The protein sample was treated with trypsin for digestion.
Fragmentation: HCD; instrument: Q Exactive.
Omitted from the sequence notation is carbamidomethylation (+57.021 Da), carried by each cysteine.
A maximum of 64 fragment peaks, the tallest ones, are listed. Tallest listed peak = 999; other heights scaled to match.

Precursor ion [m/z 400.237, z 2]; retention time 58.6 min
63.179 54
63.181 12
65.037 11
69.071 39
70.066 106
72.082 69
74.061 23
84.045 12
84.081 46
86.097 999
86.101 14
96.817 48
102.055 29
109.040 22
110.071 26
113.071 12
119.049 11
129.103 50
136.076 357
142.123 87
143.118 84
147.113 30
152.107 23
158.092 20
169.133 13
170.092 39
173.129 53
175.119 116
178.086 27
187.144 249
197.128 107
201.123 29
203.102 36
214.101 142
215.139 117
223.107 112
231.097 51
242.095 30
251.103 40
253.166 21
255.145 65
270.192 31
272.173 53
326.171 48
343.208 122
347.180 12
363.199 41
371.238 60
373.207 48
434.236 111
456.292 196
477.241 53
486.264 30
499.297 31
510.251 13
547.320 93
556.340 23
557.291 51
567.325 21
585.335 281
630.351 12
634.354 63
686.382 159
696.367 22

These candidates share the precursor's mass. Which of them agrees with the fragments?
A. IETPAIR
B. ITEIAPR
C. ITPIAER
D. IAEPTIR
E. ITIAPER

ITEIAPR, option B. The b and y ions that match come to 3 for A, 7 for B, 4 for C, 2 for D and 4 for E.

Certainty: 0.99
Annotated peaks: 175.119 (y1), 272.173 (y2), 343.208 (y3), 456.292 (y4), 585.335 (y5), 686.382 (y6), 215.139 (b2), 158.092 (y1-NH3), 255.145 (y2-NH3), 567.325 (y5-H2O), 197.128 (b2-H2O), 326.171 (b3-H2O), 187.144 (a2), 203.102 (int TE-CO), 231.097 (int TE), 70.066 (imm P), 74.061 (imm T), 84.045 (imm E-H2O), 86.097 (imm L/I), 102.055 (imm E)